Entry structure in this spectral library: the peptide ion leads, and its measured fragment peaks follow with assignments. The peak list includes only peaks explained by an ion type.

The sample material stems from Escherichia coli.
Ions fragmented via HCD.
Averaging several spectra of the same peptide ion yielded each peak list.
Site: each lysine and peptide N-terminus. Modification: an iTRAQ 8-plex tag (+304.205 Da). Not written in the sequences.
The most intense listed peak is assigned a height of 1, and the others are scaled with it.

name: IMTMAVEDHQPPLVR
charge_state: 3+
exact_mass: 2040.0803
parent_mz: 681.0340
mz: [101.072,102.056,104.054,110.072,175.120,305.211,418.297,484.328,549.339,564.354,581.382,650.388,709.442,781.429,846.501,852.466,1195.607]
i: [0.19,0.11,0.23,1.00,0.33,0.20,0.27,0.10,0.12,0.09,0.77,0.14,0.13,0.11,0.13,0.17,0.11]
annotation: ["imm Q","imm E","imm M","imm H","y(1)","cleaved tag","b(1)","y(4)","b(2)","y(5)-NH3","y(5)","b(3)","y(6)","b(4)","y(7)","b(5)","b(8)"]
Estimated probability: 0.99

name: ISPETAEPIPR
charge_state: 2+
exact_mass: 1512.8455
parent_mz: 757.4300
mz: [175.120,255.147,272.174,305.211,390.302,418.297,482.313,505.331,783.442,1009.540,1032.559,1096.574]
i: [0.37,0.49,0.30,0.51,0.23,1.00,0.74,0.26,0.18,0.49,0.18,0.81]
annotation: ["y(1)","y(2)-NH3","y(2)","cleaved tag","a(1)","b(1)","y(4)","b(2)","y(7)","y(9)","b(7)","y(10)"]
Estimated probability: 0.99